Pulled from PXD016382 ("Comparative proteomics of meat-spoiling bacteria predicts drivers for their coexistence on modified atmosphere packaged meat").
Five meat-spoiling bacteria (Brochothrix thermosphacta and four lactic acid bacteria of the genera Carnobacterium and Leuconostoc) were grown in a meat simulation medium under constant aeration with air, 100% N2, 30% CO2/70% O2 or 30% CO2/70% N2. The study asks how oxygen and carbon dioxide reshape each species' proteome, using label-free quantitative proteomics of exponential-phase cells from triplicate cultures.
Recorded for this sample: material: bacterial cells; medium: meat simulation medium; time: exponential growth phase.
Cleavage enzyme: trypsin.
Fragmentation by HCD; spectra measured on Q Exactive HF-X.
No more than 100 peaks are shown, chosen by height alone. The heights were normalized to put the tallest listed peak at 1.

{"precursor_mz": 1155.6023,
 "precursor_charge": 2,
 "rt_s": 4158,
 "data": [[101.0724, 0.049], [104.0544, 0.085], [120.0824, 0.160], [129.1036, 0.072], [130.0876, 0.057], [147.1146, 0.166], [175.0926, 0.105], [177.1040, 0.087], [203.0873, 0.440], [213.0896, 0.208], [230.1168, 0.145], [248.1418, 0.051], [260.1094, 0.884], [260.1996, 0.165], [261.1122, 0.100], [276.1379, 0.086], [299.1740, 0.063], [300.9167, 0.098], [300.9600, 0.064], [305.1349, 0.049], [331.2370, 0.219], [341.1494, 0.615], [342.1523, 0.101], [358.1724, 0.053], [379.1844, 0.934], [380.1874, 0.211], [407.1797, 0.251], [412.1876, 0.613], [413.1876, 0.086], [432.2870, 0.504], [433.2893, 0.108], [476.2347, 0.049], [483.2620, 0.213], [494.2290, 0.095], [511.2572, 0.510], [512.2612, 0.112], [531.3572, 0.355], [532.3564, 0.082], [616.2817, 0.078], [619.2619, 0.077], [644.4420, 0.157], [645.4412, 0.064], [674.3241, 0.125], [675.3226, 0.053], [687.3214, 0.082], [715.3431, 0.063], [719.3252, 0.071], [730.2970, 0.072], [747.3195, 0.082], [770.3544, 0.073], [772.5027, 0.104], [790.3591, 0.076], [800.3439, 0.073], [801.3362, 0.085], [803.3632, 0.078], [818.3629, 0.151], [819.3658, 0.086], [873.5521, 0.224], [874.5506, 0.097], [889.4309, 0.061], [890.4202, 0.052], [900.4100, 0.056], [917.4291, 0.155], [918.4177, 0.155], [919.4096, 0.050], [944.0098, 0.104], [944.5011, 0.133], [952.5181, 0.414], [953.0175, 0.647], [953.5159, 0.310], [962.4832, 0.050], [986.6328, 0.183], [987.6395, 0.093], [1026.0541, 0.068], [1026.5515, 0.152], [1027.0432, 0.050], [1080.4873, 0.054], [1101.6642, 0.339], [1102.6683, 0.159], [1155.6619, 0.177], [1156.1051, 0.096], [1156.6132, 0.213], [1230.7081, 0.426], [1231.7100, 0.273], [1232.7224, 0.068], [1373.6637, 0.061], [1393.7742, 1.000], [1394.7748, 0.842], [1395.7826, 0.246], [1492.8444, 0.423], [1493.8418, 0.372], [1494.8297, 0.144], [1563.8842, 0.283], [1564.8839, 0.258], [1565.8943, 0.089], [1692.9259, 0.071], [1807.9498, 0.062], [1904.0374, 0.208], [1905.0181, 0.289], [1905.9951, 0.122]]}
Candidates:
1. MAGFPDQAVYEDLTQIVTAIK (secure)
Monoisotopic mass: 2309.1613 Da
Cleavages seen: 18 of 20
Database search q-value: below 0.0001
Neutral mass: 2309.190 Da
Stretches of unproven order: M1-A2, P5-D6
Matched peaks: immonium Q (101.0724), immonium M (104.0544), immonium F (120.0824), y1-H2O (129.1036), y1-NH3 (130.0876), y1 (147.1146), a2 (175.0926), b2 (203.0873), int(PD) (213.0896), int(TQ) (230.1168), b3 (260.1094), y2 (260.1996), b3 isotope (261.1122), int(AGF) (276.1379), int(QAV) (299.1740), y3 (331.2370), int(PDQ) (341.1494), int(PDQ) isotope (342.1523), a4 (379.1844), a4 isotope (380.1874), b4 (407.1797), int(PDQA) (412.1876), int(PDQA) isotope (413.1876), y4 (432.2870), y4 isotope (433.2893), int(PDQAV) (511.2572), int(PDQAV) isotope (512.2612), y5 (531.3572), y5 isotope (532.3564), b6 (619.2619), y6 (644.4420), y6 isotope (645.4412), int(PDQAVY) (674.3241), int(PDQAVY) isotope (675.3226), a7 (719.3252), b7-NH3 (730.2970), b7 (747.3195), y7 (772.5027), a8 (790.3591), b8-H2O (800.3439), b8-NH3 (801.3362), b8 (818.3629), b8 isotope (819.3658), y8 (873.5521), y8 isotope (874.5506), a9 (889.4309), b9-NH3 (900.4100), b9 (917.4291), y17-NH3 2+ (944.0098), y17 2+ (952.5181), y17 2+ isotope (953.0175), y17 2+ 2nd isotope (953.5159), y9 (986.6328), y9 isotope (987.6395), y18 2+ (1026.0541), y18 2+ isotope (1026.5515), b10 (1080.4873), y10 (1101.6642), y10 isotope (1102.6683), y11 (1230.7081), y11 isotope (1231.7100), y11 2nd isotope (1232.7224), y12 (1393.7742), y12 isotope (1394.7748), y12 2nd isotope (1395.7826), y13 (1492.8444), y13 isotope (1493.8418), y14 (1563.8842), y14 isotope (1564.8839), y14 2nd isotope (1565.8943), y17 (1904.0374)